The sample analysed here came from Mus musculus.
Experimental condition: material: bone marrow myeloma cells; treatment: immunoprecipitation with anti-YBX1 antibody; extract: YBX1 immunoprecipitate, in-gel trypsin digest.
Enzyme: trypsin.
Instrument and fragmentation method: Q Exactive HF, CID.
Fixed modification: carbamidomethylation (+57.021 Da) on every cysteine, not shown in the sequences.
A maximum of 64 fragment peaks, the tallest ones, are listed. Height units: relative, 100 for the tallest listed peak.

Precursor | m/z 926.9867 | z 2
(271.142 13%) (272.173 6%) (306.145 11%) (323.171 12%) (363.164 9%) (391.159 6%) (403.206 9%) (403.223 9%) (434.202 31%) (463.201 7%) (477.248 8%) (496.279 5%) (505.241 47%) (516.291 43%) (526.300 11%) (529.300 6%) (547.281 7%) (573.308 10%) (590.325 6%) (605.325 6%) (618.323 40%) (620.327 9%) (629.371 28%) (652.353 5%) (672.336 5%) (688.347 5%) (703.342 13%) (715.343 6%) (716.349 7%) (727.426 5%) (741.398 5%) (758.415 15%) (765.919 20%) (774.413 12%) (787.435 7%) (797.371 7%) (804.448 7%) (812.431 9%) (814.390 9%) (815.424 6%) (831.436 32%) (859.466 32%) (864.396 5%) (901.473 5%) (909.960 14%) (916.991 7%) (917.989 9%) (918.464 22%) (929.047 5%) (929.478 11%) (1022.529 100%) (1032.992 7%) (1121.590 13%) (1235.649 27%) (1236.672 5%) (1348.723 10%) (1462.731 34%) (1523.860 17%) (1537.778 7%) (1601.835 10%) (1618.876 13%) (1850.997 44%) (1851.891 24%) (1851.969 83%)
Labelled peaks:
1022.529  y_8
505.241  b_5
516.291  y_4
618.323  b_6
859.466  y_7
831.436  b_8
434.202  b_4
629.371  y_5
1235.649  y_10
918.464  precursor-NH3++
758.415  y_6
271.142  int. AQA
1618.876  y_14
1121.590  y_9
774.413  y_13++
306.145  b_3
1348.723  y_11
1601.835  y_14-NH3
917.989  precursor-H2O++
403.206  y_3
363.164  int. YAQ
477.248  a_5
715.343  b_7-NH3
741.398  y_6-NH3
Sequences that fit:
- AYAQALNVYTELLNNR | 0.99
Formula: C82H129N23O26; Calculated monoisotopic mass: 1851.9479 Da; Precursor error: +5.9 ppm; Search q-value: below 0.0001; Source protein: Small ribosomal subunit protein mS39 (Ptcd3, Q14C51); Protein positions: 270-285; Species: Mus musculus; Measured neutral mass: 1851.959 Da